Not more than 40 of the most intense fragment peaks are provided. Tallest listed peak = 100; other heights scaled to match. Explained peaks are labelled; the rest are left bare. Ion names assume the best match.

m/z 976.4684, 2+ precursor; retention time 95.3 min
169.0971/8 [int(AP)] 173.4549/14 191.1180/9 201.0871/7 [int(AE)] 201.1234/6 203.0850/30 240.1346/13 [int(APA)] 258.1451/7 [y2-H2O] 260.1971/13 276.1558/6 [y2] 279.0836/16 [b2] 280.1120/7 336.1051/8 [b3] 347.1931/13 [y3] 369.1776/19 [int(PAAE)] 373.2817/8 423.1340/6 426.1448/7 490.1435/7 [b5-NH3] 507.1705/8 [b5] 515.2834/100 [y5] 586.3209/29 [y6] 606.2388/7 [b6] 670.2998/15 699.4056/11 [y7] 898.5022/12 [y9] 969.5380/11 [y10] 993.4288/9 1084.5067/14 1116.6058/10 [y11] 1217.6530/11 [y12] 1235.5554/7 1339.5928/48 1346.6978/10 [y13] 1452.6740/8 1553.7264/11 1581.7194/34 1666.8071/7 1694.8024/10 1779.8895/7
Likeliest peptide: MM(+15.99)GGNVETFAAQLAPAAEK [0.50]; alternatively M(+15.99)MGGNVETFAAQLAPAAEK [0.50]
The doubt is over which residue is modified.
Precursor neutral mass: 1950.922 Da

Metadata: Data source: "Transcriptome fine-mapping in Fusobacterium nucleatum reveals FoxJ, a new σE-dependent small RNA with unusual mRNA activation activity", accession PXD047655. Origin (species): Fusobacterium nucleatum subsp. nucleatum ATCC 23726. Experimental condition: strain: ATCC 23726; material: cells; genome: NZ_CP028109.1. The protease here was trypsin. Mass spectrometer: Orbitrap Fusion. Fragmentation method: HCD.